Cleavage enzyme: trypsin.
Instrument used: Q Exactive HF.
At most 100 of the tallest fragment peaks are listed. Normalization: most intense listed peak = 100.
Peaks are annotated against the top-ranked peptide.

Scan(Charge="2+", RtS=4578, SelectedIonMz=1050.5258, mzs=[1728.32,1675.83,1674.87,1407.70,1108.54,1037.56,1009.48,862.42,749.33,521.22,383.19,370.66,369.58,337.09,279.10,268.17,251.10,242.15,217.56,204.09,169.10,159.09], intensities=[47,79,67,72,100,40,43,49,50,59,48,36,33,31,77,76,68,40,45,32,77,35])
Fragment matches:
mz,ion
521.22,y4
749.33,y6 +ID
862.42,y7 +L
1009.48,y8 +F
1108.54,y9 +V
1407.70,y12 +DAI
1674.87,y15 +PAV
279.10,b2 +DY
251.10,a2
169.10,int PA
268.17,int PAV
383.19,int PAVD
Candidate peptides:
1. DYFPAVDAIVFLIDAC[Carbamidomethyl]DR, probability 90%
Chemical formula: C96H142N22O29S; Calculated monoisotopic mass: 2099.0034 Da; Precursor error: +16.0 ppm; Share of listed intensity explained: 65%; Neutral mass: 2099.037 Da; Order not fixed by the main ion series: D1-Y2, P4-V6, D7-I9, I13-D14, A15-R18